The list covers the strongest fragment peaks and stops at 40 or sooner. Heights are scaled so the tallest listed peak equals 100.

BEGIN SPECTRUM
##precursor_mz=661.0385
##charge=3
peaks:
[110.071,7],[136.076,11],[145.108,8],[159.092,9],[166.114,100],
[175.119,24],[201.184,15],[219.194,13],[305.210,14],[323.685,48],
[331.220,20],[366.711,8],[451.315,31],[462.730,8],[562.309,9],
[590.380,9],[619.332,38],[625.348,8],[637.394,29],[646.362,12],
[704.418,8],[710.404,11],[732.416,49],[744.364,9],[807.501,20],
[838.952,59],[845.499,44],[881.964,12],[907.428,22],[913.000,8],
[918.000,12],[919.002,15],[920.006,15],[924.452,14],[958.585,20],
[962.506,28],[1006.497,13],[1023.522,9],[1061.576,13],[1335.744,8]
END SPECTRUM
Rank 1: (itraq8)-GAQ(deam)GILLVYDVTDRR
Probability correct: 95%
Modified residues: an iTRAQ 8-plex tag on the N-terminus and deamidation on Q3; Formula: C80[13C]7H145N24[15N]O27; Calculated monoisotopic mass: 1980.0947 Da; Precursor error: -0.5 ppm; Protein: Ras-related protein Rab-1 (PTTT1_LOCUS31485, A0A8J9SAD2); Neutral mass: 1980.094 Da; Residues whose order the peaks leave open: G1-Q3, Y9-D10, V11-D13
Interpreted peaks:
imm. Y: 136.076
y2^2+: 166.114
y1: 175.119
cleaved tag: 305.210
y5^2+: 323.685
y2: 331.220
y7^2+: 462.730
b3: 562.309
b4: 619.332
y10^2+: 625.348
y5: 646.362
y12^2+: 710.404
b5: 732.416
y6-NH3: 744.364
b6: 845.499
y7-NH3: 907.428
y7: 924.452
b7: 958.585
y8-NH3: 1006.497
y8: 1023.522
b10: 1335.744

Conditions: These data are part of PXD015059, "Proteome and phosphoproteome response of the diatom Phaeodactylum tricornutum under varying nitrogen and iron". The biological source of the sample is Phaeodactylum tricornutum. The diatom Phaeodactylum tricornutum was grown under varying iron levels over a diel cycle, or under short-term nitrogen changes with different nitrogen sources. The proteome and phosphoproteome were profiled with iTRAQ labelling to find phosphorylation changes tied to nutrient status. The proteins were cleaved with trypsin. Run on LTQ Orbitrap Velos.